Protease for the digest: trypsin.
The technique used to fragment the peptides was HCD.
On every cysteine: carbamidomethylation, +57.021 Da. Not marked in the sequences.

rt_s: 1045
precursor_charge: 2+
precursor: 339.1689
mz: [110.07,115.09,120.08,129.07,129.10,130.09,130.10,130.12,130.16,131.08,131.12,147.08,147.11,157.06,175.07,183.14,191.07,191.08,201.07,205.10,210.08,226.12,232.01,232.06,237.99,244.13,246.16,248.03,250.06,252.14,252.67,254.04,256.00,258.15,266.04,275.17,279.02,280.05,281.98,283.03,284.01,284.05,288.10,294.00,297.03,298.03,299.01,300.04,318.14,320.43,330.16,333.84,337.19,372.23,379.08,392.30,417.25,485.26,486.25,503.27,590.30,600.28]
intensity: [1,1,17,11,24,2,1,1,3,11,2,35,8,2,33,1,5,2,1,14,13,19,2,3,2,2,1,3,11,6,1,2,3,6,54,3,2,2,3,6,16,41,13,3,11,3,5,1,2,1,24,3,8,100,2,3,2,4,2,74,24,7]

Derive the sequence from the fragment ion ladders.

With a charge of 2+, the precursor at m/z 339.1689 amounts to 676.323 Da as a neutral molecule.

y series, read from the C-terminus, starting from water plus a proton (19.018):
y1 147.11: +128.09 = K
y2 275.17: +128.06 = Q
y3 372.23: +97.06 = P
y4 503.27: +131.04 = M
y5 590.30: +87.03 = S
How far from the last y ion to MH+? 87.03 = S

Matched peptide: SSMPQK. Calculated mass: 676.321 Da.

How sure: 99%
Marked peaks: y_1-H2O 129.10 | y_1-NH3 130.09 | a_2 147.08 | y_1 147.11 | b_2-H2O 157.06 | b_2 175.07 | internal PQ 226.12 | y_4^2 252.14 | y_2-NH3 258.15 | y_2 275.17 | b_3-H2O 288.10 | precursor-H2O^2 330.16 | y_3 372.23 | y_4-H2O 485.26 | y_4 503.27 | y_5 590.30